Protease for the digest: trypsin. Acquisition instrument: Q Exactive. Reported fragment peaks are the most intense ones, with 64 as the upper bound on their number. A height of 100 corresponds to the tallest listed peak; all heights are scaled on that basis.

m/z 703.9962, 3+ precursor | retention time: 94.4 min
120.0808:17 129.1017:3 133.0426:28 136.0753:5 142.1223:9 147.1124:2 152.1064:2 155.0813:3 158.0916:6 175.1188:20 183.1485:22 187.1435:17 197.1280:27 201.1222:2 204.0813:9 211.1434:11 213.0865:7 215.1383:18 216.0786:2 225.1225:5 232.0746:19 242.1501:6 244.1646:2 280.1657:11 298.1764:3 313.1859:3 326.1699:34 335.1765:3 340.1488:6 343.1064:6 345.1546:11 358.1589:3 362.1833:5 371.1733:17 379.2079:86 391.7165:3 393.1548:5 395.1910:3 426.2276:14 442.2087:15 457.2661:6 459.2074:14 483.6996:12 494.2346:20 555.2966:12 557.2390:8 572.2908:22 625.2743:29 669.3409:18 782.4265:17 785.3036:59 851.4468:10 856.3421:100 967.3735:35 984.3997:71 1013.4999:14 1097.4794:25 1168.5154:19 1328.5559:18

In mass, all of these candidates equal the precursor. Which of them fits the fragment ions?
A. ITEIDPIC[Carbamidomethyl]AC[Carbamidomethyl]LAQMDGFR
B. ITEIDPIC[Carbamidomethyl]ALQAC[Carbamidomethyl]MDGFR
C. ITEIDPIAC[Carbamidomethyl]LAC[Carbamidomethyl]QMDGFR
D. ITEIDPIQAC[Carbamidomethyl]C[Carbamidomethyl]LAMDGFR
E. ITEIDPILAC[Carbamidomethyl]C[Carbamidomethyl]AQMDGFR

B
A count of matched b and y ions gives 13 for A, 17 for B, 13 for C, 10 for D and 11 for E.

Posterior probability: 99%
Explained peaks:
  120.0808 F immonium
  133.0426 C(cam) immonium
  158.0916 y(1)-NH3
  175.1188 y(1)
  183.1485 internal PI-CO
  187.1435 a(2)
  197.1280 b(2)-H2O
  204.0813 internal C[Carbamidomethyl]A-CO
  211.1434 internal PI
  213.0865 internal DP
  215.1383 b(2)
  232.0746 internal C[Carbamidomethyl]A
  242.1501 internal LQ
  313.1859 internal ALQ
  326.1699 b(3)-H2O
  340.1488 internal EID-H2O
  358.1589 internal EID
  362.1833 y(3)-NH3
  371.1733 internal PIC[Carbamidomethyl]
  379.2079 y(3)
  393.1548 y(6)++
  442.2087 internal PIC[Carbamidomethyl]A
  457.2661 b(4)
  459.2074 internal TEID
  483.6996 y(8)-H2O++
  494.2346 y(4)
  555.2966 internal PIC[Carbamidomethyl]AL
  572.2908 b(5)
  625.2743 y(5)
  669.3409 b(6)
  782.4265 b(7)
  785.3036 y(6)
  856.3421 y(7)
  967.3735 y(8)-NH3
  984.3997 y(8)
  1013.4999 b(9)
  1097.4794 y(9)
  1168.5154 y(10)
  1328.5559 y(11)